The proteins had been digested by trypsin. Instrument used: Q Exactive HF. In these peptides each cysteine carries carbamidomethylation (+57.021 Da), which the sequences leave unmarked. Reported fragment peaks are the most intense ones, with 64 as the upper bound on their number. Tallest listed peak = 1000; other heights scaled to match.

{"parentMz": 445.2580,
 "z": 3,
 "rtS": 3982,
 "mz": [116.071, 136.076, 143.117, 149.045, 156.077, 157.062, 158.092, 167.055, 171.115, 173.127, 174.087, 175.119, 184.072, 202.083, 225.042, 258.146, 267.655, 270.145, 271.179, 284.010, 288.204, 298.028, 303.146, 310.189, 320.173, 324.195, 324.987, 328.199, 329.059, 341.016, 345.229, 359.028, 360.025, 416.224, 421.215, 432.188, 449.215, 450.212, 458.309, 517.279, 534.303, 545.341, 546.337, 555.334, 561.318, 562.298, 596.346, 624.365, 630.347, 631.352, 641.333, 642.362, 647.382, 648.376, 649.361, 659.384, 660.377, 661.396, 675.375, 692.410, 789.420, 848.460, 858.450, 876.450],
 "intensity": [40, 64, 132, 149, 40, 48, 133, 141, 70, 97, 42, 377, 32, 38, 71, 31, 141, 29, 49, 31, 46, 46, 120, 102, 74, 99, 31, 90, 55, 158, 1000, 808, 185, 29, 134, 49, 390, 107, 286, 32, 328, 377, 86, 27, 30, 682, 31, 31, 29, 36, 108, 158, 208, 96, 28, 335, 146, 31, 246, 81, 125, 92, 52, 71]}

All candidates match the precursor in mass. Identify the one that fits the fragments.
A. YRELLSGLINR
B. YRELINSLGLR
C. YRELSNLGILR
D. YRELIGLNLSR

Option B. Looking at matched b and y ions, we get 6 for A, 12 for B, 7 for C and 6 for D.

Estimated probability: 99%
Explained peaks: y3+ 345.229; b4+ 562.298; b3+ 449.215; y1+ 175.119; y5+ 545.341; y6+ 659.384; a4+ 534.303; y4+ 458.309; b5+ 675.375; y6-NH3+ 642.362; a3+ 421.215; y1-NH3+ 158.092; internal LG-CO 143.117; b6+ 789.420; b2-NH3+ 303.146; a7+ 848.460; y3-NH3+ 328.199; b2+ 320.173; b7+ 876.450; internal LG 171.115; imm. Y 136.076; b7-H2O+ 858.450; b3-NH3+ 432.188; y2-NH3+ 271.179; y2+ 288.204; internal NS-CO 174.087; internal NS 202.083; internal NS-H2O 184.072; internal SLG 258.146